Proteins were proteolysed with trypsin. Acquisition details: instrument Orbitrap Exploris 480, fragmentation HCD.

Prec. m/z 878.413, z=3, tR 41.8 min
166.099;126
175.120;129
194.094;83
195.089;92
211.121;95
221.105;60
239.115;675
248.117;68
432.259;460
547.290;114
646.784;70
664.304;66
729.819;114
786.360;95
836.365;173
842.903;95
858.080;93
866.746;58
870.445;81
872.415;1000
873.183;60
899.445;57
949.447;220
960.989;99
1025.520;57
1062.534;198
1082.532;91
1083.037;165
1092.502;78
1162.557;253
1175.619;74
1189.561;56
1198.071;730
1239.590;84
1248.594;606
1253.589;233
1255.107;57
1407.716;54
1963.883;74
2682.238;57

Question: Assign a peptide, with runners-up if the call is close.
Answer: HTAC[+57.0215]NEQQRTTMILLC[+57.0215]EDGSLR (very strong)

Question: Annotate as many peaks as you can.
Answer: y1 at 175.120; a2 at 211.121; b2-H2O at 221.105; b2 at 239.115; y4 at 432.259; y5 at 547.290; b11++ at 664.304; b12++ at 729.819; b13++ at 786.360; y7 at 836.365; b14++ at 842.903; precursor-H2O+++ at 872.415; b15++ at 899.445; y8 at 949.447; y16++ at 960.989; y17++ at 1025.520; y9 at 1062.534; y18++ at 1082.532; y18++ M+1 at 1083.037; b18-H2O++ at 1092.502; y19++ at 1162.557; y10 at 1175.619; y20-NH3++ at 1189.561; y20++ at 1198.071; y21-H2O++ at 1239.590; y21++ at 1248.594; y12 at 1407.716